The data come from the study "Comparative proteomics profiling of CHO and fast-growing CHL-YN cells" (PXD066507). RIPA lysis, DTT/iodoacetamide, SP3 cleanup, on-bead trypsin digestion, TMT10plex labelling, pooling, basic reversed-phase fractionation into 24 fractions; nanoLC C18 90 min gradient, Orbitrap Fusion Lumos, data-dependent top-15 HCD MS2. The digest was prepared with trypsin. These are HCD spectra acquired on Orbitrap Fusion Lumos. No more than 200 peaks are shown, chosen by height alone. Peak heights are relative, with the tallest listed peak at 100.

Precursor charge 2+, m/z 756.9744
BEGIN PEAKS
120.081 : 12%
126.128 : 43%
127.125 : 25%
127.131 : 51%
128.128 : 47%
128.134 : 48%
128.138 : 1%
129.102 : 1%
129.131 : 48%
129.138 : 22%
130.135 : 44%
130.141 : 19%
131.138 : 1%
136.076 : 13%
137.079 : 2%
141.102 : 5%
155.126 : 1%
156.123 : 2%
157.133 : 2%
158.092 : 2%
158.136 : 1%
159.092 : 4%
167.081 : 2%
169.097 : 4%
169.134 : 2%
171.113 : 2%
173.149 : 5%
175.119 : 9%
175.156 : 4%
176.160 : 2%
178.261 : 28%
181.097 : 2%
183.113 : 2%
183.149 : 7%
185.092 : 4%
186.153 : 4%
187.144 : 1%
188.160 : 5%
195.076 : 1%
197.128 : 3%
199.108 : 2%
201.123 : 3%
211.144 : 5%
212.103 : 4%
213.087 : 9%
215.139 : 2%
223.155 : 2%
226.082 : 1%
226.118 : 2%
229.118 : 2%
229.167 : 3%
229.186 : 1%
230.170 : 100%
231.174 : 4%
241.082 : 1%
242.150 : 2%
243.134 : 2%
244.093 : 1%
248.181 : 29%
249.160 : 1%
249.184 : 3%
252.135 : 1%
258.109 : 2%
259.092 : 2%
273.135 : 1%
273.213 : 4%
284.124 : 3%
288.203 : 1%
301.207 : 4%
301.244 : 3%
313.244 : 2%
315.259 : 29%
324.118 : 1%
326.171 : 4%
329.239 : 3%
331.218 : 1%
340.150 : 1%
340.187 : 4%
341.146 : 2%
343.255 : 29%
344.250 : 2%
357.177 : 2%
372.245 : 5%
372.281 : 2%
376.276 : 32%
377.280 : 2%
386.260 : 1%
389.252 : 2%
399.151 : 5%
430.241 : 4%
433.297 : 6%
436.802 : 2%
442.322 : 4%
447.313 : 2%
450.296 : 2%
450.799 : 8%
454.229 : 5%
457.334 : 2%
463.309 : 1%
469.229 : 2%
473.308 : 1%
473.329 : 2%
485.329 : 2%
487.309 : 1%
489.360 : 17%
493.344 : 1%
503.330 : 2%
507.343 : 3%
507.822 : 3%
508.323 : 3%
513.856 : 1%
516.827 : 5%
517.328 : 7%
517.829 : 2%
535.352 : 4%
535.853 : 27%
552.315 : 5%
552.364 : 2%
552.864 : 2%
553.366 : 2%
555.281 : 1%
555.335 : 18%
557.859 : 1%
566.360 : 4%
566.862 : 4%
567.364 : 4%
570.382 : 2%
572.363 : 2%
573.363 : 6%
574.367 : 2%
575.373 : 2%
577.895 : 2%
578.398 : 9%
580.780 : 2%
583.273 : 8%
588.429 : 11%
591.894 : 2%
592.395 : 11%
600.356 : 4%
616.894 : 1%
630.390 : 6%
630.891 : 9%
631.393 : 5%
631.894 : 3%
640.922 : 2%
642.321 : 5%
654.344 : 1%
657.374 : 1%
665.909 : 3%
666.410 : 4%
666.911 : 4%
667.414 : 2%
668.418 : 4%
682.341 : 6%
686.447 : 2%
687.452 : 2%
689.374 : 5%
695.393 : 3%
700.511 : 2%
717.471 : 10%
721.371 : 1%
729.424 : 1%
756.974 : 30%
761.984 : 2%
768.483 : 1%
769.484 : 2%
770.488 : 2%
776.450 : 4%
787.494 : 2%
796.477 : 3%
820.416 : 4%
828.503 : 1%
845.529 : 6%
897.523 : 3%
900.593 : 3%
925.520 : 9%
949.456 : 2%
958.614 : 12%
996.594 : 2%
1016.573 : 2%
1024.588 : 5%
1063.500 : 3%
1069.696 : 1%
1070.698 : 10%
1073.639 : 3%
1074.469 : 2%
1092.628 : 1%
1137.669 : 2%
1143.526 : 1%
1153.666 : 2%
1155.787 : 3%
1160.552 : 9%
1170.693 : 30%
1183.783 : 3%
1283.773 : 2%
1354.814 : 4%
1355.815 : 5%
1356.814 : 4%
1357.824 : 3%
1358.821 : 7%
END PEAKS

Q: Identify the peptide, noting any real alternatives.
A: [TMT6plex]-LPDLQEVIK[TMT6plex], probability 0.99

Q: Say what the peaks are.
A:
126.13  reporter
127.13  reporter
127.13  reporter
128.13  reporter
128.13  reporter
128.14  reporter
129.13  reporter
129.14  reporter
130.14  reporter
130.14  reporter
131.14  reporter
230.17  tag ion
231.17  tag ion iso1
315.26  a1
326.17  internal PDL
343.26  b1
357.18  internal DLQ
376.28  y1
377.28  y1 iso1
454.23  internal PDLQ
489.36  y2
555.34  b3
583.27  internal PDLQE
588.43  y3
668.42  b4
682.34  internal PDLQEV
717.47  y4
756.97  parent^2+
768.48  a5
796.48  b5
828.50  y5-NH3
845.53  y5
897.52  a6
925.52  b6
958.61  y6
996.59  a7
1024.59  b7
1073.64  y7
1137.67  b8
1153.67  y8-NH3
1170.69  y8

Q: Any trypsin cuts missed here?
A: None.

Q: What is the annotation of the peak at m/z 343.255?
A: Peak m/z 343.255 -> b1: the first residue (L), charge 1+.

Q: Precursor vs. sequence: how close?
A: Since the calculated m/z is 756.9737, the error works out to +0.9 ppm.